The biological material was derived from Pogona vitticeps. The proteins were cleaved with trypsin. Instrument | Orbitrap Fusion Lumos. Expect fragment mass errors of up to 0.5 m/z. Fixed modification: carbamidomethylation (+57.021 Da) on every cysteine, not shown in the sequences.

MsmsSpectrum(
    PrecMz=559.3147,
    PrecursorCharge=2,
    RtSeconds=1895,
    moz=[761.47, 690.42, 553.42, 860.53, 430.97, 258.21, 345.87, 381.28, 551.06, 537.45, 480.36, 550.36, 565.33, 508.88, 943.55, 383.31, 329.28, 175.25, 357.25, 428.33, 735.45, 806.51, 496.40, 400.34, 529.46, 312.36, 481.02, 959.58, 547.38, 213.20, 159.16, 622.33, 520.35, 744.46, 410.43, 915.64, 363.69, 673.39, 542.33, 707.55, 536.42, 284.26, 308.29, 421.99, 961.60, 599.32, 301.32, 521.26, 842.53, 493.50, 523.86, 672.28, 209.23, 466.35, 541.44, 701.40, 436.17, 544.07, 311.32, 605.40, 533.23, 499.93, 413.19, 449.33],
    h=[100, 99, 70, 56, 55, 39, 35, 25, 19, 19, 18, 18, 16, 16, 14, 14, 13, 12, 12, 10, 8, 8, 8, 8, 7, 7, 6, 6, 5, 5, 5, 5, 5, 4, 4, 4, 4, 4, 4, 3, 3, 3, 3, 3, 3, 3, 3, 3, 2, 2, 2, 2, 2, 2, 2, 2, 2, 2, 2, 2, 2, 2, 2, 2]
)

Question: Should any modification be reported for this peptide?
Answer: The answer is no.

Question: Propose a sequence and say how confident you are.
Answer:
1. TGVVAHGLAHR, 99%

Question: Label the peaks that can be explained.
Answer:
| m/z | ion |
|---|---|
| 159.16 | b2 |
| 175.25 | y1 |
| 258.21 | b3 |
| 312.36 | y2 |
| 329.28 | a4 |
| 345.87 | y6(2+) |
| 357.25 | b4 |
| 381.28 | y7(2+) |
| 383.31 | y3 |
| 400.34 | a5 |
| 410.43 | b5-H2O |
| 428.33 | b5 |
| 430.97 | y8(2+) |
| 480.36 | y9(2+) |
| 496.40 | y4 |
| 508.88 | y10(2+) |
| 536.42 | y5-NH3 |
| 537.45 | a6 |
| 547.38 | b6-H2O |
| 550.36 | prec-H2O(2+) |
| 553.42 | y5 |
| 565.33 | b6 |
| 622.33 | b7 |
| 673.39 | y6-NH3 |
| 690.42 | y6 |
| 735.45 | b8 |
| 744.46 | y7-NH3 |
| 761.47 | y7 |
| 806.51 | b9 |
| 842.53 | y8-H2O |
| 860.53 | y8 |
| 943.55 | b10 |
| 959.58 | y9 |